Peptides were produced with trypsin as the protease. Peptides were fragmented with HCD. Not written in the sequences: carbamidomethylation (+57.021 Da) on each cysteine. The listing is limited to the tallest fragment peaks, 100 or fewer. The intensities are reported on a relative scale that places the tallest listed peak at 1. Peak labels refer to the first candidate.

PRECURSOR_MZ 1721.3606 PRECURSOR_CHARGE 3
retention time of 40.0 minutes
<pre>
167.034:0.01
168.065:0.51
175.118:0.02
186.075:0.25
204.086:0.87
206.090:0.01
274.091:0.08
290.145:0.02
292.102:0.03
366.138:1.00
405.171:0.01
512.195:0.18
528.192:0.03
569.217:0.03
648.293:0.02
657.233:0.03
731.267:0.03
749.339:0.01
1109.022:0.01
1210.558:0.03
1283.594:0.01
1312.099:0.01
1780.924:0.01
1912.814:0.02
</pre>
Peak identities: 175.118 y1, 290.145 y2, 405.171 y3, 648.293 y6, 749.339 y7, 168.065 ox HexNAc-2H2O, 186.075 ox HexNAc-H2O, 204.086 ox HexNAc, 274.091 ox NeuAc-H2O, 292.102 ox NeuAc, 366.138 ox HexHexNAc, 512.195 ox HexHexNAcFuc, 528.192 ox Hex2HexNAc, 657.233 ox HexHexNAcNeuAc, 1109.022 Y0^2, 1210.558 Y1^2, 1283.594 Y1+Fuc^2, 1312.099 Y2^2
Suggested sequence: SLGSGGSVSQLFSNFTGSVDDR with an N-glycan of about 2944 Da, composition not settled, taking the precursor as the M+1 isotope peak - 90%
Neutral mass: 5161.060 Da